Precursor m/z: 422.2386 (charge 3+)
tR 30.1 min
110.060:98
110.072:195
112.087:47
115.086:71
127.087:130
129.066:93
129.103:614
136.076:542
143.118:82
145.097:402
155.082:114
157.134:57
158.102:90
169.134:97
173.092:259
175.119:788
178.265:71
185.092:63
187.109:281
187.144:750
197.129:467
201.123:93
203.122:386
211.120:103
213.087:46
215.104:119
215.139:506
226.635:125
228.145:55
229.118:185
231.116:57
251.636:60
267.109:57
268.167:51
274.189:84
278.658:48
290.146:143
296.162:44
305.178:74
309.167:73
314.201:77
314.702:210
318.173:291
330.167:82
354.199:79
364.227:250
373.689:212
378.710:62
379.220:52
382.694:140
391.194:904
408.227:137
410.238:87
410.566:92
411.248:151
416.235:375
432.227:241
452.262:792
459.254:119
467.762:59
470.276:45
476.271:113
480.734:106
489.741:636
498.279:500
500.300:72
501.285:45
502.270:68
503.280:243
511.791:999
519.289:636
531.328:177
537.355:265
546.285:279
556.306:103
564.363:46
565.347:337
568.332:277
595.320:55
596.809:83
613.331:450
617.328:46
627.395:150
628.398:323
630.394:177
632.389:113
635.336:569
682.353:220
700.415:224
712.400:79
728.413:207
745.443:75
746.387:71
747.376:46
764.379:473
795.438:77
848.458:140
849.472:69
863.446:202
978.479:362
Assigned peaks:
y1 +R: 175.119
y2 +D: 290.146
y3 +T: 391.194
y4 +K: 519.289
y5 +Y: 682.353
y6 +I: 795.438
y7++ +R: 476.271
y8++ +A: 511.791
y9++ +I: 568.332
b4: 470.276
y4-NH3++: 251.636
y7-NH3++: 467.762
y8-NH3++: 503.280
b3-H2O: 296.162
b4-H2O: 452.262
b4-H2O++: 226.635
b5-H2O: 565.347
b6-H2O: 728.413
a2: 215.139
precursor-H2O+++: 416.235
imm(R-NH3): 112.087
imm(Y): 136.076
ID: EIARIYKTDR - 0.99
PTMs: none | Elemental formula: C55H93N17O17 | Precursor mass error: +0.3 ppm | Explained intensity: 36% | Observed mass: 1263.694 Da
Likely co-fragmented peptide: ATIDVEHSHVR/3 at m/z 421.89, with b2 173.092, y2 274.189, y3 411.248, y4 498.279, y5 635.336, y6 764.379, y7 863.446, y8 978.479

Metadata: In terms of species, the sample is from Homo sapiens. Sample conditions: clinical group: acute myeloid leukemia; extract: HLA-bound peptides (immunoprecipitation). These are peptides measured without any protease digest. For these spectra the fragmentation method was HCD.